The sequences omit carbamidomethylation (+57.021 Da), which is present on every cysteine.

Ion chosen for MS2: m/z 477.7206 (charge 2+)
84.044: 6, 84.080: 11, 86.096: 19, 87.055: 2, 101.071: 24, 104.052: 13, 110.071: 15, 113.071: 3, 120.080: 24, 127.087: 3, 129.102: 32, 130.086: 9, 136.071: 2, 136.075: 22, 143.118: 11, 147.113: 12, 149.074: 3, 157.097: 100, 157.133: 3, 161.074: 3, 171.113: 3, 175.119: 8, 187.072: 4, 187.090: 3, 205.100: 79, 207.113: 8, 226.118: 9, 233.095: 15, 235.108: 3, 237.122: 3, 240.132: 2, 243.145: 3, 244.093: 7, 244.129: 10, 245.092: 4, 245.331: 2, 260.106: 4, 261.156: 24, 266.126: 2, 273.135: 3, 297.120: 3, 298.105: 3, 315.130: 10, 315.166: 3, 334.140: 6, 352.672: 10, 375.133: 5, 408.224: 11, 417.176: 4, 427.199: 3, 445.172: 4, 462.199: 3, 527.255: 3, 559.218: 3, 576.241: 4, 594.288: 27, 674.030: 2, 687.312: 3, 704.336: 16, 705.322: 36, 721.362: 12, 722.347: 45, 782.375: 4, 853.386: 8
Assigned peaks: 205.100 -> a2 | 722.347 -> y6 | 705.322 -> y6-17 | 129.102 -> y1-18 | 594.288 -> y5 | 261.156 -> y2 | 101.071 -> imm(Q) | 120.080 -> imm(F) | 704.336 -> y6-18 | 233.095 -> b2 | 104.052 -> imm(M) | 147.113 -> y1 | 408.224 -> y3 | 84.080 -> imm(K-17) | 352.672 -> y6-18^2+ | 315.130 -> internal QDA | 244.129 -> y2-17 | 130.086 -> y1-17 | 853.386 -> y7 | 244.093 -> internal QD | 84.044 -> imm(Q-17) | 334.140 -> internal DAF | 375.133 -> internal MQD | 187.072 -> internal DA | 260.106 -> internal MQ | 427.199 -> y7^2+ | 462.199 -> internal QDAF | 243.145 -> y2-18 | 240.132 -> y4^2+ | 87.055 -> imm(N)
ID: TMQDAFNK
Match probability: 0.99
Alternatives: n/a
Modifications: none; Elemental formula: C40H63N11O14S; Error: -1.1 ppm; Explained intensity: 62%; Measured neutral mass: 953.427 Da; Stretches of unproven order: none

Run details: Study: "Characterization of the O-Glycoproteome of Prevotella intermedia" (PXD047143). The sample material stems from Prevotella intermedia ATCC 25611 = DSM 20706. Sample conditions: strain: ATCC 25611. Protease used: trypsin. Source instrument: Orbitrap Fusion Lumos.